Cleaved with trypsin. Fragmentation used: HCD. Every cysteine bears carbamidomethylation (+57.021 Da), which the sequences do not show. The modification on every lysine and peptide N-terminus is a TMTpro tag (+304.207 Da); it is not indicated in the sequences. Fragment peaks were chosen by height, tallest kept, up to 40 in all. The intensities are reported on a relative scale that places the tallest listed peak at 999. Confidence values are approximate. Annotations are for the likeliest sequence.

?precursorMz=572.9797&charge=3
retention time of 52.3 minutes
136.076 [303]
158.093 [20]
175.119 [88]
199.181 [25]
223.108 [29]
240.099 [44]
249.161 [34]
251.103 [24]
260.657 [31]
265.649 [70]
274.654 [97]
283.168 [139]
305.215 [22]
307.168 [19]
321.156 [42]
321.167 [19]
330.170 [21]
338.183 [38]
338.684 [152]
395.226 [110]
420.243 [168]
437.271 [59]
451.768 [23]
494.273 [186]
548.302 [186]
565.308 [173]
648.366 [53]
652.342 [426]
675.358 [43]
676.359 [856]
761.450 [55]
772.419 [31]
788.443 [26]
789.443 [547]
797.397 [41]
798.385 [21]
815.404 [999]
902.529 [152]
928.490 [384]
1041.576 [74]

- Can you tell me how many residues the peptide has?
  12 residues in total.

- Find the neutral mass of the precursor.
  M = (m/z − 1.00728) × 3 = 1715.917 Da.

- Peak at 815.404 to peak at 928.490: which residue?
  Observed difference: 113.086. Matching residue: leucine or isoleucine (L/I). Residue mass: 113.084.

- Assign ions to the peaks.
  y1 +R at 175.119; y2 +Y at 338.183; y4 +GV at 494.273; y5 +A at 565.308; y6 +S at 652.342; y7 +Y at 815.404; y8 +I at 928.490; y9 +L at 1041.576; b1 +D at 420.243; b2 +Q at 548.302; b3 +Q at 676.359; b4 +L at 789.443; b5 +I at 902.529; y1-NH3 at 158.093; y2-NH3 at 321.156; y7-H2O at 797.397; y7-NH3 at 798.385; b4-NH3 at 772.419; a3 at 648.366; a4 at 761.450; internal-YS-CO at 223.108; internal-YS at 251.103; immonium Y at 136.076; intact tag at 305.215

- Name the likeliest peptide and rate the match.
  DQQLIYSAGVYR
Confidence: 0.99